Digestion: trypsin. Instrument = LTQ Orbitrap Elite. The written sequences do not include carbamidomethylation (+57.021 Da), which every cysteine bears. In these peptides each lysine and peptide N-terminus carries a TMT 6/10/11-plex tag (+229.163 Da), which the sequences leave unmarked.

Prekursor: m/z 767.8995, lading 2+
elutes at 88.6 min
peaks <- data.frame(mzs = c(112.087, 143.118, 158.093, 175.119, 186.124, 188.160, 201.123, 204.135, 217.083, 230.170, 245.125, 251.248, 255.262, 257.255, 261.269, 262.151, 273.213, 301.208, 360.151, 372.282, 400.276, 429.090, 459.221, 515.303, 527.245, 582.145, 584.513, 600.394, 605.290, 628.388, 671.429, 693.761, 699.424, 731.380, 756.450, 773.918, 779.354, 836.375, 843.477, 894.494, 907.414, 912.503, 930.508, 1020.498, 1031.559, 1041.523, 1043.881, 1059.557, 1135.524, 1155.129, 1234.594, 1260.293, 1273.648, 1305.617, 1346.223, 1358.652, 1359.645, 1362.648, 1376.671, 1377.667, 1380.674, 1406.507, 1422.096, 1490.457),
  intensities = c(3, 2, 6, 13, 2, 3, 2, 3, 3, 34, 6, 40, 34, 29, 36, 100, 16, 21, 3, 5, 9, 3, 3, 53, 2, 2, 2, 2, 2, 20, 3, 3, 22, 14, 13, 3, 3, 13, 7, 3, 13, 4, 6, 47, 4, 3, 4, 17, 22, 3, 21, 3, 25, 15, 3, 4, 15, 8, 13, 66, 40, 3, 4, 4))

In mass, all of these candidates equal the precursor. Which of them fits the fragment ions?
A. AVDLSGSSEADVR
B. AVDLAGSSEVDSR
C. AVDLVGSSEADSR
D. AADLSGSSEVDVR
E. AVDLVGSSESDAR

AVDLAGSSEVDSR, candidate B. Looking at matched b and y ions, we get 9 for A, 19 for B, 11 for C, 3 for D and 9 for E.

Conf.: almost certain
Ion assignments: 112.09 = R-17 immonium, 158.09 = y1-17, 175.12 = y1, 217.08 = internal SE, 230.17 = cleaved tag, 245.13 = y2-17, 262.15 = y2, 273.21 = a1, 301.21 = b1, 360.15 = y3-17, 372.28 = a2, 400.28 = b2, 459.22 = y4-17, 515.30 = b3, 600.39 = a4, 605.29 = y5, 628.39 = b4, 671.43 = a5, 699.42 = b5, 756.45 = b6, 779.35 = y7, 836.38 = y8, 843.48 = b7, 907.41 = y9, 912.50 = b8-18, 930.51 = b8, 1020.50 = y10, 1031.56 = a9, 1059.56 = b9, 1135.52 = y11, 1234.59 = y12, 1273.65 = b11